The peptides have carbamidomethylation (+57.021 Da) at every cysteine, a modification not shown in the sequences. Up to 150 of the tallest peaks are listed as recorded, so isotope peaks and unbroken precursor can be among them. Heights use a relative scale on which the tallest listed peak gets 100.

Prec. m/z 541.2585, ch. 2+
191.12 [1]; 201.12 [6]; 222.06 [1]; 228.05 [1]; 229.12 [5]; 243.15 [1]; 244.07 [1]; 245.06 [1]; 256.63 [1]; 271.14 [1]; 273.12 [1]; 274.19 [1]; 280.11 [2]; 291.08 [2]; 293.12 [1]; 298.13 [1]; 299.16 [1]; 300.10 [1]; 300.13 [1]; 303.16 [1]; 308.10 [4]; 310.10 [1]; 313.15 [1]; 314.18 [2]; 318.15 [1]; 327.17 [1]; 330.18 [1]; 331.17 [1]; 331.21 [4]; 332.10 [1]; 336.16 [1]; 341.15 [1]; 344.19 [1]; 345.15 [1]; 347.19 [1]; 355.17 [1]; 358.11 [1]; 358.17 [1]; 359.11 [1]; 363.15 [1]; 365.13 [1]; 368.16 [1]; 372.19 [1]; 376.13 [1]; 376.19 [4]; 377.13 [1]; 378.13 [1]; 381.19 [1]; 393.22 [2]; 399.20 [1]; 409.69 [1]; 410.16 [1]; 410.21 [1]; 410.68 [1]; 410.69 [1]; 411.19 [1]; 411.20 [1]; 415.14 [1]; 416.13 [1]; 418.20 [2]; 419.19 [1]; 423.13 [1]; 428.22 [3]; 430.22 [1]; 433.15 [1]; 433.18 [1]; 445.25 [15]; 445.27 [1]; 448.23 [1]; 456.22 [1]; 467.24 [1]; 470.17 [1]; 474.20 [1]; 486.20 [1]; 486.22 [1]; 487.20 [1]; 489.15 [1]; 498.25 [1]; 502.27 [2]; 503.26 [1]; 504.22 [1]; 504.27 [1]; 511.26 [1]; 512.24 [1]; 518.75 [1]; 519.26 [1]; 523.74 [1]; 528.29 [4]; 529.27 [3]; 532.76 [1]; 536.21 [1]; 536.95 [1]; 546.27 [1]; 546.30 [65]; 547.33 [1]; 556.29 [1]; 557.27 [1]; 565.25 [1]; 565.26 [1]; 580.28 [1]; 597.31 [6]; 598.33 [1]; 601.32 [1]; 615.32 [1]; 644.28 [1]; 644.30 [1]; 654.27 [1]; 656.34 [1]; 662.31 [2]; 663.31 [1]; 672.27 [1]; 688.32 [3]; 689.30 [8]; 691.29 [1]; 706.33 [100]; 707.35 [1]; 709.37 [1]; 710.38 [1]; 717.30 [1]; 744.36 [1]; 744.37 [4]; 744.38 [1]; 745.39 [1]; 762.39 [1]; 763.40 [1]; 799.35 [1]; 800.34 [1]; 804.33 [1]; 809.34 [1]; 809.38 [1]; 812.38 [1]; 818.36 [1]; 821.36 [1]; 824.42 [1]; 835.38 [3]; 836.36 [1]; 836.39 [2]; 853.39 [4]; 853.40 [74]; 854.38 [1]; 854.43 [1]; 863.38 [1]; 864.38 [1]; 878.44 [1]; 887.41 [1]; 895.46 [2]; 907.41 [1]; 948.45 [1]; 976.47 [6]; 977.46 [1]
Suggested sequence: DLFCTNGVR (99%)
Formula: C45H72N14O15S
Theoretical neutral mass: 1080.5022 Da
Precursor error: +0.2 ppm
Share of listed intensity explained: 76%
Bond coverage: 6 of 8
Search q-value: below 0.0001
From protein: Glutamyl-tRNA(Gln) amidotransferase subunit A (gatA, B8GZJ5)
Protein's organism: Caulobacter vibrioides
Order not fixed by the main ion series: D1-L2, V8-R9
Fragment assignments: 706.33 y6, 853.40 y7, 546.30 y5, 445.25 y4, 689.30 y6-NH3, 201.12 a2, 229.12 b2, 308.10 internal FC, 376.19 b3, 331.21 y3, 528.29 y5-H2O, 529.27 y5-NH3, 688.32 y6-H2O, 428.22 y4-NH3, 835.38 y7-H2O, 280.11 internal FC-CO, 314.18 y3-NH3, 418.20 y7-H2O++, 836.39 y7-H2O isotope, 372.19 internal TNGV, 433.15 internal CTNG, 271.14 internal NGV, 358.11 internal CTN-H2O, 358.17 b3-H2O, 345.15 y6-NH3++, 274.19 y2, 273.12 internal TNG, 376.13 internal CTN

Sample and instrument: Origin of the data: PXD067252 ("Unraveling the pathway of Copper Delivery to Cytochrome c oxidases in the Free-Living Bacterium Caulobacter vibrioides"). Sample source (organism): Caulobacter vibrioides NA1000. Digested with trypsin. The measurements were made on timsTOF Pro.